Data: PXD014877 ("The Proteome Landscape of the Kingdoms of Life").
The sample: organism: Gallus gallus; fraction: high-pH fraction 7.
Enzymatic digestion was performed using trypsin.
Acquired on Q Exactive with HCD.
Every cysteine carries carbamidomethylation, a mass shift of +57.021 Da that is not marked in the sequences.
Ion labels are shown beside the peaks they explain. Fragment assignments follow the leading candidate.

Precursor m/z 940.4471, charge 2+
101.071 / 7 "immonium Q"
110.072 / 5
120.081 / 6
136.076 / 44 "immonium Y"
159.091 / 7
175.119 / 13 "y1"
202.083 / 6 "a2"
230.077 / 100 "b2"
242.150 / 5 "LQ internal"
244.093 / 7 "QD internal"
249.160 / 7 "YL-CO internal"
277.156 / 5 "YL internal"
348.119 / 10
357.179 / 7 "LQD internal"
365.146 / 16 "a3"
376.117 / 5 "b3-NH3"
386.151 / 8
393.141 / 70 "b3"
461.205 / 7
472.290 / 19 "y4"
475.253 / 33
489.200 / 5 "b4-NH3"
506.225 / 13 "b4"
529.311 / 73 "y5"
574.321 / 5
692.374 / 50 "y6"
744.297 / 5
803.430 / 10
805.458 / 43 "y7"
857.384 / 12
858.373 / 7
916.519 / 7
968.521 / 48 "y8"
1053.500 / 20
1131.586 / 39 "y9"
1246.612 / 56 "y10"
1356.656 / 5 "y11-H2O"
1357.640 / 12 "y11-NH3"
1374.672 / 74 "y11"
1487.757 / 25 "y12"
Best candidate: DNYLQDYYLYGPSLR
Estimated probability: 99%
Competing matches: none in contention
Modifications: none
Elemental formula: C87H122N20O27
Precursor mass error: +0.4 ppm
Share of listed intensity explained: 84%
Bonds covered: 11 of 14
Species: Gallus gallus
Precursor neutral mass: 1878.880 Da
Order not shown by the fragments: D1-N2, P12-L14